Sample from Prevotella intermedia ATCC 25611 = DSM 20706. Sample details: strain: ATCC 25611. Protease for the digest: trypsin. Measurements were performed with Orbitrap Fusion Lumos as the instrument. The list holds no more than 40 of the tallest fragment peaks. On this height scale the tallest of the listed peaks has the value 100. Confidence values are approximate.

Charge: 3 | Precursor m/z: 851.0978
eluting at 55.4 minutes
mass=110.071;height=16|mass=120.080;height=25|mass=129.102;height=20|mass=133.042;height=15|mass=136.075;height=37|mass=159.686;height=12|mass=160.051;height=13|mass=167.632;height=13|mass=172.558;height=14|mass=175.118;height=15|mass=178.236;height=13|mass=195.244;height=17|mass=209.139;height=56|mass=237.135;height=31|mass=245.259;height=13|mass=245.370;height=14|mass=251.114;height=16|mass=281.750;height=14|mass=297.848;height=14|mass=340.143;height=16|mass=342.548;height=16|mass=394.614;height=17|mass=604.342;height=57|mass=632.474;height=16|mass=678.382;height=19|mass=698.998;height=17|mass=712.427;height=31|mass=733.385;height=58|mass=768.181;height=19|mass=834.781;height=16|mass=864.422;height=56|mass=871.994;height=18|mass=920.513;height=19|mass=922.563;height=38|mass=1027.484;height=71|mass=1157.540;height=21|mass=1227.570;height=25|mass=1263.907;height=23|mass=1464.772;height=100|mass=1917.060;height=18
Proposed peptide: LDEIKIPIIEC[Carbamidomethyl]AEYMETSALGR
Probability correct: 90%
Mods: carbamidomethylation on C11
Molecular formula: C111H183N27O37S2
Theoretical neutral mass: 2550.2710 Da
Mass error: +0.2 ppm
Explained intensity: 39%
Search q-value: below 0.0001
Matched peaks: y1 at 175.118 | y6 at 604.342 | y7 at 733.385 | y8 at 864.422 | y9 at 1027.484 | y11 at 1227.570 | b6 at 712.427 | b8 at 922.563 | imm C(cam) at 133.042 | imm Y at 136.075